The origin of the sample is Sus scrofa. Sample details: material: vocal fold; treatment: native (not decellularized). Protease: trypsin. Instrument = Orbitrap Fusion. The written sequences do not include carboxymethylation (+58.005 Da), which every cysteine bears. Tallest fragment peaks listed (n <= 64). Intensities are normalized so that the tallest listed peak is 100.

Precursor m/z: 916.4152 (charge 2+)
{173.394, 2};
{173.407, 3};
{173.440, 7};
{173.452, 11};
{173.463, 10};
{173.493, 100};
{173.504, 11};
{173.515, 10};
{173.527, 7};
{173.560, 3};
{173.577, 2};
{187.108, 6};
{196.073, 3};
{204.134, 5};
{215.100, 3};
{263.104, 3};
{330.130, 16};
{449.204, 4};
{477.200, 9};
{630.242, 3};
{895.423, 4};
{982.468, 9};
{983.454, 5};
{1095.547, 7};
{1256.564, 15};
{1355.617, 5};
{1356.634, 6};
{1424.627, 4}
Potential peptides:
1) DVDFVCISDNYWLGK, probability 99%
Molecular formula: C83H118N18O27S
Calculated monoisotopic mass: 1830.8135 Da
Cleavages seen: 8 of 14
Neutral mass: 1830.816 Da
Fragment assignments:
mz,ion
204.134,y2
895.423,y7
982.468,y8
1095.547,y9
1256.564,y10
1355.617,y11
215.100,b2
330.130,b3
477.200,b4
187.108,a2
449.204,a4